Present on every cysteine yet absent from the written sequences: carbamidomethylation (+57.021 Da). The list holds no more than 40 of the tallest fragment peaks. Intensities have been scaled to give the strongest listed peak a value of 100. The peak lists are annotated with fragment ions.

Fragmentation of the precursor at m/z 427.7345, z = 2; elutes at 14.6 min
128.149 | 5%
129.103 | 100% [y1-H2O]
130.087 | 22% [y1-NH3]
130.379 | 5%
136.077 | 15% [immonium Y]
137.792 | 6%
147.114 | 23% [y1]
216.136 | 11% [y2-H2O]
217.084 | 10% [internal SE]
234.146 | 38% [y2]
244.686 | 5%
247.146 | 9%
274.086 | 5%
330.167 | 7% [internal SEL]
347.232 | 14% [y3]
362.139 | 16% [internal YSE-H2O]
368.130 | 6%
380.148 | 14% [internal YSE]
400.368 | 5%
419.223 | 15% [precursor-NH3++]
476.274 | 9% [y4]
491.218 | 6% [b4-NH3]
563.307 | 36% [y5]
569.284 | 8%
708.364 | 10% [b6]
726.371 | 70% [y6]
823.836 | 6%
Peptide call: KYSELSK (confident)
Elemental formula: C38H63N9O13; Explained intensity: 87%; Bond coverage: 6 of 6; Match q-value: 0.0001; Precursor neutral mass: 853.454 Da

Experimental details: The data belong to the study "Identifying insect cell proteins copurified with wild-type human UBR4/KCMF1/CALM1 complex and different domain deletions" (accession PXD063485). Derived from Trichoplusia ni. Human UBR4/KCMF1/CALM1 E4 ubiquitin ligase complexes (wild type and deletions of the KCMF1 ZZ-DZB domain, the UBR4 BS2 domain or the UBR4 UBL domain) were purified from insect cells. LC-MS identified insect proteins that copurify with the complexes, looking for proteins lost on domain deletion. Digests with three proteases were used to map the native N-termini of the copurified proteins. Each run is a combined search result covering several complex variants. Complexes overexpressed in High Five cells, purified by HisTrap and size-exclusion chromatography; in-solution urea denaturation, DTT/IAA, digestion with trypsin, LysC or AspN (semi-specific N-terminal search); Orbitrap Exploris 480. Sample conditions: strain: High Five cells; material: purified recombinant human UBR4/KCMF1/CALM1 complex with copurified insect proteins; extract: HisTrap affinity and size-exclusion purification. Proteins were subjected to digestion with trypsin. Measured on Orbitrap Exploris 480 (HCD).